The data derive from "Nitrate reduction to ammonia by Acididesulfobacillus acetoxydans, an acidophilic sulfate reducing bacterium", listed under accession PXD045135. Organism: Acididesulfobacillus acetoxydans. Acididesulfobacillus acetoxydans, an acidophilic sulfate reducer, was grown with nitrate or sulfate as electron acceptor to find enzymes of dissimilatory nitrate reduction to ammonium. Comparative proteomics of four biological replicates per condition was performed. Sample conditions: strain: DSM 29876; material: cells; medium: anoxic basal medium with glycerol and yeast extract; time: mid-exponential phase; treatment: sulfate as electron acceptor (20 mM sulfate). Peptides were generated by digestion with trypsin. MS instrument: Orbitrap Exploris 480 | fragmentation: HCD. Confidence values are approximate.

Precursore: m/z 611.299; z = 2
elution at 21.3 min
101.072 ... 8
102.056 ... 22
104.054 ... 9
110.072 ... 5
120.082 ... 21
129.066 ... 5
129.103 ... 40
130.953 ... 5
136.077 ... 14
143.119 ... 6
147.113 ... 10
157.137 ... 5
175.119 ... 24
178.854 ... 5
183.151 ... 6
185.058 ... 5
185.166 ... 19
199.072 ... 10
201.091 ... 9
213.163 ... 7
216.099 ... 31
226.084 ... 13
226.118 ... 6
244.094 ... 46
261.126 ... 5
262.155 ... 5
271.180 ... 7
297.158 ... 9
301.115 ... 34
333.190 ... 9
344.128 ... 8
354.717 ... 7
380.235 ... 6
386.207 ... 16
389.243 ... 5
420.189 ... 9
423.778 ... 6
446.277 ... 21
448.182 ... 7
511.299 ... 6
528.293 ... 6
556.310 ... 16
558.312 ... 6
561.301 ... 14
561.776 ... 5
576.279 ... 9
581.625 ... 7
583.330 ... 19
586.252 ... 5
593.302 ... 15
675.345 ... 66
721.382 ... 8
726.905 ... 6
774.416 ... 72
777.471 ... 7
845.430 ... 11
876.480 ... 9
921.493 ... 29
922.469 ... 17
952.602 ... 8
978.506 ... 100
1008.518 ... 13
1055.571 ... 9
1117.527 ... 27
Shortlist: {"NEGFVNDLASR": "confident"}
Formula: C51H80N16O19
Bond coverage: 9 of 10
Organism: Acididesulfobacillus acetoxydans
Neutral mass: 1220.583 Da
Fragment ions: 175.119 y1; 262.155 y2; 333.190 y3; 446.277 y4; 561.301 y5; 675.345 y6; 774.416 y7; 921.493 y8; 978.506 y9; 244.094 b2; 301.115 b3; 448.182 b4; 226.084 b2-18; 216.099 a2; 420.189 a4; 102.056 imm(E); 120.082 imm(F)